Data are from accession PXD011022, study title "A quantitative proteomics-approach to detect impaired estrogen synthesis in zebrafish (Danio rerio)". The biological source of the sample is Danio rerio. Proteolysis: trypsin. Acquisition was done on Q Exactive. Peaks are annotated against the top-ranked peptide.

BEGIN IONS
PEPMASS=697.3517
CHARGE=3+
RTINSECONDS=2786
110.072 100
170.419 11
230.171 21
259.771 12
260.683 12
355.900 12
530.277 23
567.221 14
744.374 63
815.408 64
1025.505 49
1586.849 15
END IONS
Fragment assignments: y9 1025.505, b3 530.277, b5 744.374, b6 815.408, imm. H 110.072, intact tag 230.171
Best hit: (tmt)-ANDVDAIHPGYGFLSER, probability 90%
Explained intensity: 81%
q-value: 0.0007
Species: Danio rerio